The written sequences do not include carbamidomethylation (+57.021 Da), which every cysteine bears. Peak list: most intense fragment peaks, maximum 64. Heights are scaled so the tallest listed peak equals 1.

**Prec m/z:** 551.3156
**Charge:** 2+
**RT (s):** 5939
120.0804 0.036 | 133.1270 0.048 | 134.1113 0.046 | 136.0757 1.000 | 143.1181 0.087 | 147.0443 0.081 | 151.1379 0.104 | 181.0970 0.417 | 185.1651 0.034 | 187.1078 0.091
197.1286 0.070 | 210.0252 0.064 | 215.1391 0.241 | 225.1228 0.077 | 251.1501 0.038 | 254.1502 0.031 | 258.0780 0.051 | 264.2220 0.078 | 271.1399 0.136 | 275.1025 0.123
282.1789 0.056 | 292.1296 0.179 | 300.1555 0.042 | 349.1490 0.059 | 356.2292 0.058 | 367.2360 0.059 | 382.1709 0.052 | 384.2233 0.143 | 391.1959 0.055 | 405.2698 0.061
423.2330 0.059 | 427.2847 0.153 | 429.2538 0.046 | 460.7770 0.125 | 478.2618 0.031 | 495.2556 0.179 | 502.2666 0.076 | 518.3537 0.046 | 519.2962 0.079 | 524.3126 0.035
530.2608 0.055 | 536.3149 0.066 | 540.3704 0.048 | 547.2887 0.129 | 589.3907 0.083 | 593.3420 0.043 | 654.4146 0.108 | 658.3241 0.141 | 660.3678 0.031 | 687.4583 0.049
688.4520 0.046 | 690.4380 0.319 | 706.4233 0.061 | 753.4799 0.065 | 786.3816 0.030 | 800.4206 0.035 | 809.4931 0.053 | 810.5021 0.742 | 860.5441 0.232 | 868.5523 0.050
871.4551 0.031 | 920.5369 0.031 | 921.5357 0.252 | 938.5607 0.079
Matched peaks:
* 136.0757 = imm(Y)
* 810.5021 = y7
* 921.5357 = y8-NH3
* 292.1296 = b2
* 427.2847 = y3
* 384.2233 = GVNL internal
* 658.3241 = b6-NH3
* 271.1399 = GVN internal
* 275.1025 = b2-NH3
* 654.4146 = y5
* 151.1379 = y1
* 938.5607 = y8
* 264.2220 = y2
* 753.4799 = y6
* 349.1490 = b3
* 391.1959 = NLY internal
* 133.1270 = y1-H2O
* 540.3704 = y4
* 134.1113 = y1-NH3
Best candidate: YQGVNLYIK(+4.03) 0.99
Mods: a SILAC label on K9
Elemental formula: C52H76[2H]4N12O14
Calculated mass: 1100.6168 Da
Mass error: -0.1 ppm
Protein: Polyadenylate-binding protein 4 (PABPC4, Q13310)
Species: Homo sapiens
Measured neutral mass: 1100.617 Da

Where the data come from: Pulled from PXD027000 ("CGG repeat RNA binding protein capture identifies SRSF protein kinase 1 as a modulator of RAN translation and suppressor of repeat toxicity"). The biological material was derived from Homo sapiens. The study captures proteins bound to CGG repeat RNA inside cells to find regulators of repeat-associated non-AUG (RAN) translation in FXTAS. HEK293T cells were SILAC-labelled, with light cells expressing a PP7-tagged AUG-nLuc control RNA, medium cells a CGG100 repeat RNA and heavy cells a GGGGCC70 repeat RNA. Tagged RNAs were pulled down via FLAG-tagged PP7 coat protein under basal conditions or after thapsigargin-induced stress, in two independent experiments. Sample conditions: strain: HEK293T; material: cells; extract: FLAG pull-down of PP7-tagged RNA. The sample was digested using trypsin. Instrument: Orbitrap Fusion, HCD.